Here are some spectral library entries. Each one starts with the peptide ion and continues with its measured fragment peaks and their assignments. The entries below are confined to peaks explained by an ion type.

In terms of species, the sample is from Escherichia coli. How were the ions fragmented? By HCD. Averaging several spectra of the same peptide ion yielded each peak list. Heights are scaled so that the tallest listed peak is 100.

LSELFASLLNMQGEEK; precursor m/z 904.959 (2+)
[312.1554 100] [b(3)-18],
[330.1658 97] [b(3)],
[1148.5623 72] [y(10)],
[948.4456 61] [y(8)],
[835.3593 58] [y(7)],
[201.1234 53] [b(2)],
[1366.6694 51] [y(12)],
[462.2198 44] [y(4)],
[183.1130 40] [b(2)-18],
[129.1023 33] [y(1)-18],
[1061.5312 31] [y(9)],
[721.3177 30] [y(6)],
[147.1128 27] [y(1)],
[217.0818 24] [internal SE],
[173.1287 24] [a(2)],
[590.2772 24] [y(5)],
[243.1336 23] [internal EL],
[261.1598 22] [internal LF],
[443.2519 22] [b(4)],
[215.1392 21] [internal EL-28],
[573.2501 19] [y(5)-17],
[233.1650 17] [internal LF-28],
[477.2344 17] [internal SELF],
[276.1570 16] [y(2)],
[258.1451 15] [y(2)-18],
[130.0863 15] [y(1)-17],
[425.2398 15] [b(4)-18],
[199.0716 14] [internal SE-18],
[332.1971 13] [internal LFA],
[415.2560 13] [a(4)],
[246.0908 11] [internal NM],
[730.3781 11] [b(7)-18],
[228.1345 11] [internal LN],
[218.0958 10] [internal NM-28],
[186.0878 9] [internal QG]
Chance of being right: 99%

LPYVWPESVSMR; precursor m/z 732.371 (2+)
[805.3863 100] [y(7)],
[991.4656 62] [y(8)],
[261.1231 37] [internal PY],
[360.1912 37] [internal PYV],
[211.1439 27] [b(2)],
[374.2070 27] [b(3)],
[136.0756 26] [immonium Y],
[1090.5342 25] [y(9)],
[1253.5977 20] [y(10)],
[233.1282 18] [internal PY-28],
[183.1491 18] [a(2)],
[473.2756 16] [b(4)],
[445.2805 14] [a(4)],
[159.0916 11] [immonium W],
[579.2914 9] [y(5)],
[175.1188 8] [y(1)],
[631.3599 8] [a(5)],
[235.1438 5] [internal YV-28],
[675.8286 5] [y(11)^2],
[659.3547 5] [b(5)],
[708.3320 4] [y(6)],
[496.2362 3] [y(8)^2],
[403.1973 3] [y(7)^2],
[1350.6505 3] [y(11)],
[788.3618 3] [y(7)-17],
[356.1960 3] [b(3)-18],
[263.1387 3] [internal YV],
[974.4437 2] [y(8)-17],
[286.1552 2] [internal VW],
[393.1906 2] [y(3)],
[973.4543 2] [y(8)-18],
[787.3759 2] [y(7)-18],
[492.2593 1] [y(4)]
Chance of being right: 99%

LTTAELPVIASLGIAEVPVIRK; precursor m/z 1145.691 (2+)
[1662.0364 100] [y(16)],
[1352.8339 30] [y(13)],
[1081.6788 27] [y(10)],
[516.2679 23] [b(5)],
[1281.7948 22] [y(12)],
[612.4251 21] [y(5)],
[498.2578 17] [b(5)-18],
[1465.9133 15] [y(14)],
[911.5714 14] [y(8)],
[611.3415 14] [b(6)-18],
[831.5228 12] [y(16)^2],
[629.3518 12] [b(6)],
[711.4893 9] [y(6)],
[1775.1205 9] [y(17)],
[298.1766 8] [b(3)-18],
[302.1346 8] [internal TAE],
[397.2089 8] [internal AEVP],
[403.1835 7] [internal TTAE],
[215.1395 7] [b(2)],
[1194.7617 7] [y(11)],
[369.2143 7] [b(4)-18],
[415.2194 7] [internal TAEL],
[601.3553 7] [a(6)],
[284.1247 6] [internal TAE-18],
[825.4699 6] [b(8)],
[488.2693 6] [a(5)],
[840.5319 6] [y(7)],
[1024.6536 5] [y(9)],
[387.2247 5] [b(4)],
[211.1446 5] [internal LP],
[183.1496 5] [internal LP-28],
[243.1344 4] [internal EL],
[381.2509 4] [internal PVIA],
[173.0926 4] [internal TA],
[303.2141 4] [y(2)]
Chance of being right: 99%

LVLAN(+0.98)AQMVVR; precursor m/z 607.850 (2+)
[86.0969 100] [immonium L/I],
[185.1647 92] [a(2)],
[213.1596 75] [b(2)],
[818.4183 55] [y(7)],
[889.4555 51] [y(8)],
[1002.5399 44] [y(9)],
[703.3924 33] [y(6)],
[175.1189 22] [y(1)],
[157.1335 15] [internal LA-28],
[632.3543 13] [y(5)],
[326.2434 13] [b(3)],
[185.1288 12] [internal LA],
[504.2970 7] [y(4)],
[274.1871 5] [y(2)],
[84.0449 5] [immonium Q-17],
[101.0712 4] [immonium Q],
[373.2555 4] [y(3)],
[801.3932 4] [y(7)-17],
[284.1964 3] [internal VLA],
[1101.6049 2] [y(10)]
Chance of being right: 99%